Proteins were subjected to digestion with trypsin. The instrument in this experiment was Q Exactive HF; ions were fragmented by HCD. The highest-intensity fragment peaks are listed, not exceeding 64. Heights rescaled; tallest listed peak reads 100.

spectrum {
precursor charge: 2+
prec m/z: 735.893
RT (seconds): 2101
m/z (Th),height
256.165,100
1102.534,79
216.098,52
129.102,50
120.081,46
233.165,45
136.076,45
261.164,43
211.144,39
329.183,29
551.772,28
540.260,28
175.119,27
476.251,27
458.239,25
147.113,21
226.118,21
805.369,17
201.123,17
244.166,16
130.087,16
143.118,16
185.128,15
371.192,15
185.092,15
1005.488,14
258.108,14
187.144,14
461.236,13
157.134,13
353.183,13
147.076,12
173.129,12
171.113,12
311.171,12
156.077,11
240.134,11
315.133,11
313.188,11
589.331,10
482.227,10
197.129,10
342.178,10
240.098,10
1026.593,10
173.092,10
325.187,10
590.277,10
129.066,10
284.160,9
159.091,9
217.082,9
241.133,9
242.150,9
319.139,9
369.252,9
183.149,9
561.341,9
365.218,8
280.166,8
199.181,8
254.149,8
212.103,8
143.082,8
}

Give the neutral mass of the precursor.
That works out to 1469.771 Da: (m/z − 1.00728) × 2.

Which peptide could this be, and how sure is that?
AAILPSLSQEGQEK (99%)

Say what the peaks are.
b3 (256.165); y10 (1102.534); y1-H2O (129.102); int. LSQ (329.183); y10²⁺ (551.772); y1 (147.113); y7 (805.369); y1-NH3 (130.087); y9 (1005.488); y4 (461.236); int. LSQ-H2O (311.171); y5 (590.277); b4 (369.252); b2 (143.082)

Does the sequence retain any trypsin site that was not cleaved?
Zero missed sites.

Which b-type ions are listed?
b2, b3 and b4.